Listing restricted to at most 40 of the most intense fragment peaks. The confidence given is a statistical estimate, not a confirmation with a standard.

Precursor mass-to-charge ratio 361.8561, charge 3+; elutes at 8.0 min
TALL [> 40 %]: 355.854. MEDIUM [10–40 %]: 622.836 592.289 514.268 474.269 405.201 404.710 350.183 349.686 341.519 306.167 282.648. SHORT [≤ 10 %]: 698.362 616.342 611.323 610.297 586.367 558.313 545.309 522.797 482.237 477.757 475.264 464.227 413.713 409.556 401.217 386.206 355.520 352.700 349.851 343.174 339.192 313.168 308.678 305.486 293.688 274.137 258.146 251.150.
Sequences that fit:
1) EKQSHIEGR	0.99
Elemental formula: C44H74N16O16
Theoretical neutral mass: 1082.5469 Da
Bonds covered: 5 of 8
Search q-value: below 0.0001
Protein's organism: Myxococcus xanthus
Measured neutral mass: 1082.546 Da
Order taken from the database: I6-R9
Fragment ions: 251.15 (int HI); 258.15 (b(2)); 306.17 (y(5)^2); 343.17 (y(3)-18); 349.69 (y(6)^2); 355.85 (precursor-18^3); 386.21 (b(3)); 404.71 (y(7)-18^2); 405.20 (y(7)-17^2); 413.71 (y(7)^2); 474.27 (y(4)); 477.76 (y(8)^2); 592.29 (b(5)-18); 610.30 (b(5)); 611.32 (y(5)); 698.36 (y(6))

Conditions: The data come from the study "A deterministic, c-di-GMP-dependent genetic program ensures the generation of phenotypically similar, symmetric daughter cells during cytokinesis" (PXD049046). Biological source: Myxococcus xanthus. Experimental condition: material: cells; treatment: biotin 100 µM and cephalexin 35 µg/ml; time: 4 h; medium: 1% CTT liquid medium; extract: streptavidin enrichment of biotinylated proteins, on-bead tryptic digest. enzyme=trypsin. For these measurements the instrument was Orbitrap Exploris 480 and fragmentation was done by HCD.